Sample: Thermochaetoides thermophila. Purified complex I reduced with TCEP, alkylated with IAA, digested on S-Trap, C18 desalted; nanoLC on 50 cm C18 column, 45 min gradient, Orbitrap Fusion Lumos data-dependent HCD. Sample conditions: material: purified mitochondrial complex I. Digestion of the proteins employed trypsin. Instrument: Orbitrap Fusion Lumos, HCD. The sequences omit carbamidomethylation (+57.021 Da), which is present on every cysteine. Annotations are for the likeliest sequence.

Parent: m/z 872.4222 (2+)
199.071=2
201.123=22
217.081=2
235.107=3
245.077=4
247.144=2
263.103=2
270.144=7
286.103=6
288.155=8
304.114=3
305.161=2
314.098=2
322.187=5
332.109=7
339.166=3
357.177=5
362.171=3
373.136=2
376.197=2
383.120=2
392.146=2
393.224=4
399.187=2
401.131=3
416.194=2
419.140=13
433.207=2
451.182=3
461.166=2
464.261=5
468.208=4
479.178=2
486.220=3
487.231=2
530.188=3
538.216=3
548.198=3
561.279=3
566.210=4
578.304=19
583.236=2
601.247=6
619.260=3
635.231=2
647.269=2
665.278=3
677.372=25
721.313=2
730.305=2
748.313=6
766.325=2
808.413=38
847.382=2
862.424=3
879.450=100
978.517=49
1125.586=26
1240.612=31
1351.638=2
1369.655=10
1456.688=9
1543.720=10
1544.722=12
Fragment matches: int. SE-H2O (199.071), b2 (201.123), int. SE (217.081), int. DF-CO (235.107), int. ED (245.077), int. FV (247.144), int. DF (263.103), b3-H2O (270.144), int. SSE-H2O (286.103), b3 (288.155), int. SSE (304.114), y2-NH3 (305.161), int. SED-H2O (314.098), y2 (322.187), int. SED (332.109), b4-H2O (357.177), int. DFV (362.171), y3-NH3 (376.197), int. EDF (392.146), y3 (393.224), int. AMVN (416.194), int. SSED (419.140), int. DFVA (433.207), y4 (464.261), int. SEDF (479.178), b5-H2O (486.220), y5-NH3 (561.279), y5 (578.304), b6-H2O (601.247), b6 (619.260), y6 (677.372), b7-H2O (748.313), b7 (766.325), y7 (808.413), b8-H2O (847.382), y8-NH3 (862.424), y8 (879.450), y9 (978.517), y10 (1125.586), y11 (1240.612), y12 (1369.655), y13 (1456.688), y14 (1543.720), y14 13C (1544.722)
Top candidate: SLSSEDFVAMVNAAFR
Estimated confidence: 0.99
Elemental formula: C76H118N20O25S
Precursor error: +0.0 ppm
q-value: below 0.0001
Order not shown by the fragments: S1-L2, F15-R16